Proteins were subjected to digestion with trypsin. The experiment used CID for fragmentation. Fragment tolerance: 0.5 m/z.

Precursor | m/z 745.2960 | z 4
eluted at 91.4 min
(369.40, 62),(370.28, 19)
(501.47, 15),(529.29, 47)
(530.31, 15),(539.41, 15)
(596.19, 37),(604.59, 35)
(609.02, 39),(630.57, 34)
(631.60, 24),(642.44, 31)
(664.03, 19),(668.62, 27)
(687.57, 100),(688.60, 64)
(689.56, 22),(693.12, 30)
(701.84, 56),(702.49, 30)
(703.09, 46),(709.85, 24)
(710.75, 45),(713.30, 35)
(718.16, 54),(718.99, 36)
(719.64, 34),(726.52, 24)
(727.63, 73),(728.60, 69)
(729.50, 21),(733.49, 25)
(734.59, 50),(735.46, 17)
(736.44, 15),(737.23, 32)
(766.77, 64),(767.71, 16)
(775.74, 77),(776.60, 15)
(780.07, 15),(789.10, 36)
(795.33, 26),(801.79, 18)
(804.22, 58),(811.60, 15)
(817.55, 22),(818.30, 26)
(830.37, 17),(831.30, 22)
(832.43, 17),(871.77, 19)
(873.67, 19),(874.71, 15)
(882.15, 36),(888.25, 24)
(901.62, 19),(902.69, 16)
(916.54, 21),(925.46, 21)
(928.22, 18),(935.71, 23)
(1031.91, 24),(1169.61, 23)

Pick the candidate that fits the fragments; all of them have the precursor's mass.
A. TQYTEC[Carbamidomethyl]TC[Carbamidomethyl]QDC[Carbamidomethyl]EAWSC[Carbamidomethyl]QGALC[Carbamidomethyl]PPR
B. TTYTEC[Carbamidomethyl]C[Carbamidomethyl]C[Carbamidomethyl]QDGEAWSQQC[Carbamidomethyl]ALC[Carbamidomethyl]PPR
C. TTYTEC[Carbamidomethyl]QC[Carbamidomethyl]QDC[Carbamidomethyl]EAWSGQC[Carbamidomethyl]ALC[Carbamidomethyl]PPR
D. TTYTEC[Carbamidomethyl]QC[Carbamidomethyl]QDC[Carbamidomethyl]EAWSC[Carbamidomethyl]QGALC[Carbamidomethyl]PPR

Candidate B. The b and y ions that match come to 6 for A, 15 for B, 9 for C and 7 for D.

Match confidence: secure, 99%
Ions assigned: y3 (369.40) | y3 M+1 (370.28) | y8^2 (501.47) | y4 (529.29) | y4 M+1 (530.31) | b5 (596.19) | y10^2 (609.02) | y5 (642.44) | y6 (713.30) | y12^2 (737.23) | b13^2 (789.10) | y13^2 (801.79) | y14^2 (830.37) | b14^2 (882.15) | b7 or b15-18^2 (916.54) | b15^2 (925.46) | y17^2 (1031.91)